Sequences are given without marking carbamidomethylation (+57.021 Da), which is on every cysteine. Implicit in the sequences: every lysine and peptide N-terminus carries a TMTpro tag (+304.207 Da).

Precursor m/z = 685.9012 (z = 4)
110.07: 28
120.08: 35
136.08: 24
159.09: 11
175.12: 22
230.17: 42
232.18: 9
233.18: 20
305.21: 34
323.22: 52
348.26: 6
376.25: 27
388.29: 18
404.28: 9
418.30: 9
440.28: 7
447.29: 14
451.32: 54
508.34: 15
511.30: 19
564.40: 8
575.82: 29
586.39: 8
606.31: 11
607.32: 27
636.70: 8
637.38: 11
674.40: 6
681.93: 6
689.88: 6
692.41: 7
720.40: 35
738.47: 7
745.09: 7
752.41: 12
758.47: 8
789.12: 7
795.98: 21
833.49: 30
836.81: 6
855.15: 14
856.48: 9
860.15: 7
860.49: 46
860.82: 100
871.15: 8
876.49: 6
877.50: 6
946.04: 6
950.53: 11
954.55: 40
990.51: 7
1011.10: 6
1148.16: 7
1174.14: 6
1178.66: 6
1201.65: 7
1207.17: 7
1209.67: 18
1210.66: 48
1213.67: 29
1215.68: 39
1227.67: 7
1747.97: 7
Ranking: {"AACLLPKLDELRDEGK": "99%"}
PTMs: only the fixed ones | Mass error: -0.6 ppm | Backbone bonds with an ion: 13 of 15 | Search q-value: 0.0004 | Organism: Homo sapiens
Fragment ions: 305.21 [intact tag], 348.26 [a1], 376.25 [b1], 447.29 [b2], 451.32 [y1], 508.34 [y2], 511.30 [y6²⁺], 575.82 [y7²⁺], 607.32 [b3], 636.70 [y11³⁺], 637.38 [y3], 674.40 [y12³⁺], 681.93 [b7²⁺], 689.88 [y9²⁺], 692.41 [a4], 720.40 [b4], 738.47 [b8²⁺], 745.09 [b14³⁺], 752.41 [y4], 758.47 [int PKLD], 789.12 [y15³⁺], 795.98 [b9²⁺], 833.49 [b5], 946.04 [y11-NH3²⁺], 954.55 [y11²⁺], 1011.10 [y12²⁺]

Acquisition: Sample organism: Homo sapiens. The protein sample was treated with trypsin for digestion. Run on Orbitrap Exploris 480, fragmented with HCD.